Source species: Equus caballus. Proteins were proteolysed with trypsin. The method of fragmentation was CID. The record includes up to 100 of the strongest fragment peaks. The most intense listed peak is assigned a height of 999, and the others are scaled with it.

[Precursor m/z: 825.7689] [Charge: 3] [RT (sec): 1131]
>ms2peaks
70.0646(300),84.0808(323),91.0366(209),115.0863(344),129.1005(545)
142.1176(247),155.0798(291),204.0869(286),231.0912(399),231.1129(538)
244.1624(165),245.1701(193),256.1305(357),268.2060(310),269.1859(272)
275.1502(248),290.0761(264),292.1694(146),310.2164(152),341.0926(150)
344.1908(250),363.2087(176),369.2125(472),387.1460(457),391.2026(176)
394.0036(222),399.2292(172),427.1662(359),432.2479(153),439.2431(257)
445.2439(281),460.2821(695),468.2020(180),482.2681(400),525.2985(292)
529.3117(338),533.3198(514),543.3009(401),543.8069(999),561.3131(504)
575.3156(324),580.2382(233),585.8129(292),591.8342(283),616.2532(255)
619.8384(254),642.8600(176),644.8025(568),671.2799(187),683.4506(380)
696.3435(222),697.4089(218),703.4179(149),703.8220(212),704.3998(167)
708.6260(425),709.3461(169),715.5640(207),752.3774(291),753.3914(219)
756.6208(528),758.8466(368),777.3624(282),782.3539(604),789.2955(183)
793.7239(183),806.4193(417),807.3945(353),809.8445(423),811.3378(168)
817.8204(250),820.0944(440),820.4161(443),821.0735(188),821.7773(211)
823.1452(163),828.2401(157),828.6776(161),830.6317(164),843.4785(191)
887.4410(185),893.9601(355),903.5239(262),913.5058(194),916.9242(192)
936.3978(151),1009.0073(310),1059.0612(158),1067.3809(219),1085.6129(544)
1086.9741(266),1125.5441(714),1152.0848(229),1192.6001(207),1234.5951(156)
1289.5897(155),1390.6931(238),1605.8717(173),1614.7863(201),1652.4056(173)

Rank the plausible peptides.
RYAGLKPGELPTC[+57.0215]ESLKDTIAR
Confidence: 0.99
Other possibilities: none

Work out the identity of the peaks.
| m/z | ion |
|---|---|
| 460.2821 | y4 |
| 575.3156 | y5 |
| 703.4179 | y6 |
| 903.5239 | y8 |
| 1192.6001 | y10 |
| 1390.6931 | y12 |
| 893.9601 | y16^2 |
| 391.2026 | b3 |
| 561.3131 | b5 |
| 843.4785 | b8 |
| 1085.6129 | b10 |
| 543.3009 | b10^2 |
| 591.8342 | b11^2 |
| 1614.7863 | y14-18 |
| 363.2087 | a3 |
| 533.3198 | a5 |
| 820.0944 | precursor-17^3 |
| 70.0646 | imm P |
| 84.0808 | imm K-17 |

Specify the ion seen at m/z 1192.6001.
That peak, m/z 1192.6001, is y10: the last 10 residues (CESLKDTIAR), charge 1+.

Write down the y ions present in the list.
y4, y5, y6, y8, y10, y12 and y16.

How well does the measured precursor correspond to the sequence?
The deviation from the calculated m/z of 825.7723 is -4.1 ppm.